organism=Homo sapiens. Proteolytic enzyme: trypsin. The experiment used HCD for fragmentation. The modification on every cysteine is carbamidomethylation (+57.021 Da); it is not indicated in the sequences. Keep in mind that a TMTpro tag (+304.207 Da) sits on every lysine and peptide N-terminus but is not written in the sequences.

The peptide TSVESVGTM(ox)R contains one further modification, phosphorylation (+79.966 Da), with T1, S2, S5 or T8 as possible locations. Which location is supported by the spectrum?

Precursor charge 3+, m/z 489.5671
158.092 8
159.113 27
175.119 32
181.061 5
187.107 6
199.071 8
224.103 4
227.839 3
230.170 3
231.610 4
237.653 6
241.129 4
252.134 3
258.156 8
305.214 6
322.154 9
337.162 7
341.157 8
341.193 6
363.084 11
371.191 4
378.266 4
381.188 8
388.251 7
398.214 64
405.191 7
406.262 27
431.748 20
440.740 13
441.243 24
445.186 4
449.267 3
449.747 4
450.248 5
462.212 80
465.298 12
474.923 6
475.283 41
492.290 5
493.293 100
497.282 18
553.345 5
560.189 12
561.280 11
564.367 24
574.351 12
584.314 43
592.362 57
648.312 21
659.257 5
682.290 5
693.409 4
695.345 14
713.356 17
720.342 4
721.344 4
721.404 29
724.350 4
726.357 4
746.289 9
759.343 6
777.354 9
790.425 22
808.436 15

Ion(s) y4 at 560.189, y5 at 659.257 and b5 at 808.436: match for T8, no match for S5. On the basis of b2 at 493.293, b3 at 592.362 and b4 at 721.404, the site that fits is T8, not S2. Putting the modification on T8 matches b2 at 493.293, b3 at 592.362 and b4 at 721.404; putting it on T1 does not. The site of modification is T8; the peptide is TSVESVGT(ph)M(ox)R.

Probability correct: 0.99
Assigned peaks: 175.119 [y1], 322.154 [y2], 560.189 [y4], 659.257 [y5], 746.289 [y6], 406.262 [b1], 493.293 [b2], 592.362 [b3], 721.404 [b4], 808.436 [b5], 158.092 [y1-NH3], 258.156 [y2-CH4SO], 405.191 [y3-H3PO4], 462.212 [y4-H3PO4], 231.610 [y4-H3PO4 2+], 561.280 [y5-H3PO4], 648.312 [y6-H3PO4], 682.290 [y6-CH4SO], 777.354 [y7-H3PO4], 475.283 [b2-H2O], 574.351 [b3-H2O], 790.425 [b5-H2O], 378.266 [a1], 465.298 [a2], 564.367 [a3], 693.409 [a4], 159.113 [int(SV-CO)], 187.107 [int(SV)], 305.214 [intact tag]